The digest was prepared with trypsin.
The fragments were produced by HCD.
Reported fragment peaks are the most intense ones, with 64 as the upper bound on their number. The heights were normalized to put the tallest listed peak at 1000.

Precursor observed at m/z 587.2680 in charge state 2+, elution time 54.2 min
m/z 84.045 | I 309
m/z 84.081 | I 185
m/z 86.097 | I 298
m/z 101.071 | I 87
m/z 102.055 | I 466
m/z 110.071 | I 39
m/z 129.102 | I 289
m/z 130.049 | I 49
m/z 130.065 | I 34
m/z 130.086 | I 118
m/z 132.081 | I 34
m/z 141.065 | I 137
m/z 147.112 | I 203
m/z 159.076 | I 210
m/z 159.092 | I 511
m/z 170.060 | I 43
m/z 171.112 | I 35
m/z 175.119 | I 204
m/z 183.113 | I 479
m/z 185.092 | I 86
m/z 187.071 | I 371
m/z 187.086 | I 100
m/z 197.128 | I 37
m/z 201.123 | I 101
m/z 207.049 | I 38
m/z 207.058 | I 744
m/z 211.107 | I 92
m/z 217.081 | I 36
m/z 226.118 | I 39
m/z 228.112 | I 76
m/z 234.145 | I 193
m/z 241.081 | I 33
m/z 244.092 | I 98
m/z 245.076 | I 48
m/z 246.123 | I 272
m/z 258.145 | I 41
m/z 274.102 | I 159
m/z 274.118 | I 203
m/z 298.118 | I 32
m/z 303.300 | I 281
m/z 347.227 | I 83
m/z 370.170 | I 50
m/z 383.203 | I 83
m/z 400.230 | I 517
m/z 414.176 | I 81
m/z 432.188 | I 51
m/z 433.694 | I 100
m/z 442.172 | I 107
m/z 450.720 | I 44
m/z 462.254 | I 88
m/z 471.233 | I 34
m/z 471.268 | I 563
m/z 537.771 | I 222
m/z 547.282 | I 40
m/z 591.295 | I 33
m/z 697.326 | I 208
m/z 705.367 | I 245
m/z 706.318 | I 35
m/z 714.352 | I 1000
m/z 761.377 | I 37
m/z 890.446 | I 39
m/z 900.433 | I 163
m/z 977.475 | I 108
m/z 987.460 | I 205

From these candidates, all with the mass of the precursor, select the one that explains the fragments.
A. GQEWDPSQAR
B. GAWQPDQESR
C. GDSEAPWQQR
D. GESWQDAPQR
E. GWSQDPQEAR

Chosen: D (GESWQDAPQR). The counts of b and y ions that match are 1 for A, 1 for B, 1 for C, 9 for D and 1 for E.

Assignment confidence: 0.99
Ions assigned: y6 at 714.352; y4 at 471.268; y3 at 400.230; imm. W at 159.092; imm. E at 102.055; b2 at 187.071; imm. E-H2O at 84.045; a2 at 159.076; y6-NH3 at 697.326; y8 at 987.460; y1 at 175.119; y7 at 900.433; b3 at 274.102; b4-H2O at 442.172; imm. Q at 101.071; y3-NH3 at 383.203; y7++ at 450.720